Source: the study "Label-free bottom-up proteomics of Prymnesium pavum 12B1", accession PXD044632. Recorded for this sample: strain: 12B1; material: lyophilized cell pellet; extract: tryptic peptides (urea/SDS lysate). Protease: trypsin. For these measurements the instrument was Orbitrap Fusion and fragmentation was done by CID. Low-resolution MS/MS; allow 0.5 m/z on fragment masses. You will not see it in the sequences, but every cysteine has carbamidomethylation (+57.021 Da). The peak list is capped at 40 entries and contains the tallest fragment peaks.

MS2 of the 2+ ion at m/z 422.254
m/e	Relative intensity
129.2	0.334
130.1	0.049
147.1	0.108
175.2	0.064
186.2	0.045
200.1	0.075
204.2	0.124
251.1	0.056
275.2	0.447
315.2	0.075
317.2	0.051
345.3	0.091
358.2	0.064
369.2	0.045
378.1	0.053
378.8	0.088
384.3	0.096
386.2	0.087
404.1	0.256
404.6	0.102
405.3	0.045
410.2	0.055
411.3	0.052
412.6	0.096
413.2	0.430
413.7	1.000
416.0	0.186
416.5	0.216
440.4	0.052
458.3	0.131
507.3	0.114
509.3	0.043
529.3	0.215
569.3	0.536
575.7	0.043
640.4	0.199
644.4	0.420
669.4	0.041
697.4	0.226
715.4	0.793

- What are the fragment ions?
  m/z 413.7: parent-H2O++
m/z 715.4: y7
m/z 644.4: y6
m/z 697.4: y7-H2O
m/z 529.3: y5
m/z 458.3: y4
m/z 345.3: y3
m/z 386.2: b4
m/z 315.2: b3
m/z 200.1: b2
m/z 175.2: y1
m/z 440.4: y4-H2O
m/z 369.2: b4-NH3
m/z 669.4: b7

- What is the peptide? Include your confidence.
  KADAIVAR [99%]

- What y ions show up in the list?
  y1, y3, y4, y5, y6 and y7.

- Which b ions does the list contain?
  b2, b3, b4 and b7.

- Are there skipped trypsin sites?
  The chain stayed uncut after K1, which makes 1.

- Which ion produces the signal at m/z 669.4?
  The signal at m/z 669.4 is annotated b7: the first 7 residues (KADAIVA), charge 1+.